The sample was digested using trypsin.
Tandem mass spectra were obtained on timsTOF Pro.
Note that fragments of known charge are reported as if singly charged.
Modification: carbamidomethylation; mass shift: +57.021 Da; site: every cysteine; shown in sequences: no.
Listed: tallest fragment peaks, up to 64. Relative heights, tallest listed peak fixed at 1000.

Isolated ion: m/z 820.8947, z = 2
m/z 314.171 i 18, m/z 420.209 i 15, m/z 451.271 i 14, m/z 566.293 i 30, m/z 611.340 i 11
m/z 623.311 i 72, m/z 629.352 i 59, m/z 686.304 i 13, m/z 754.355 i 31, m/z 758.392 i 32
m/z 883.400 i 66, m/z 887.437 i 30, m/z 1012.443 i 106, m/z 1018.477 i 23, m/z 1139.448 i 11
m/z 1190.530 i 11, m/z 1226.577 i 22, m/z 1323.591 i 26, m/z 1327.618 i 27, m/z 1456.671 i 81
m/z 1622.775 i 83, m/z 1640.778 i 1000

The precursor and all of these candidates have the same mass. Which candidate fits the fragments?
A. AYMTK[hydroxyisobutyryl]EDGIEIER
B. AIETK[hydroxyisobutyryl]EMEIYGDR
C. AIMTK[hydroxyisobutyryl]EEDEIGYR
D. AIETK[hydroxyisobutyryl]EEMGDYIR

The answer is D. Matched fragment ions of the b and y series: 0 for A, 11 for B, 1 for C and 15 for D.

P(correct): 90%
Ions assigned: prec = 1640.778, y8 = 1012.443, y11 = 1456.671, y5 = 623.311, y7 = 883.400, b5 = 629.352, b6 = 758.392, y6 = 754.355, y4 = 566.293, b7 = 887.437, y10 = 1327.618, b8 = 1018.477, y9 = 1226.577, b3 = 314.171, y3 = 451.271, b10 = 1190.530, b5-H2O = 611.340